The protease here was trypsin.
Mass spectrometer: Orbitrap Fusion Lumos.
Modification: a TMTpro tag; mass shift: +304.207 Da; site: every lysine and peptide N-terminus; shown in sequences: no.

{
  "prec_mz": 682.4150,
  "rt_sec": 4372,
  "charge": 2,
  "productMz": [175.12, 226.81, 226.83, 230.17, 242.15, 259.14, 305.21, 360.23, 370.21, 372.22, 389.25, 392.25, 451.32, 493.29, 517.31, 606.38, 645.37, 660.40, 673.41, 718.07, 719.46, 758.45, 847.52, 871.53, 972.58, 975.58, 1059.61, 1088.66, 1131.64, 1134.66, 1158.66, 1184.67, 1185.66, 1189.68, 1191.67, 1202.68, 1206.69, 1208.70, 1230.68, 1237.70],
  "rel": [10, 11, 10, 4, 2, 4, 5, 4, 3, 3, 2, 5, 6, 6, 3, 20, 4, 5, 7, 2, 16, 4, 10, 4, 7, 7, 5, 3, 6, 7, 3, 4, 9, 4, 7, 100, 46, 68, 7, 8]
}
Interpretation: STLLQQLTR
Match confidence: confident, 99%
Competing matches: nothing close
Modifications: only the fixed ones; Formula: C53[13C]7H107N15[15N]2O18; Monoisotopic mass: 1362.8156 Da; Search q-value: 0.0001; Precursor neutral mass: 1362.815 Da; Residues whose order the peaks leave open: none
Peaks accounted for: 175.12 is y1, 389.25 is y3, 517.31 is y4, 645.37 is y5, 758.45 is y6, 871.53 is y7, 972.58 is y8, 392.25 is b1, 493.29 is b2, 606.38 is b3, 719.46 is b4, 847.52 is b5, 975.58 is b6, 1088.66 is b7, 259.14 is y2-NH3, 372.22 is y3-NH3, 673.41 is precursor-H2O 2+, 370.21 is internal LQQ, 305.21 is intact tag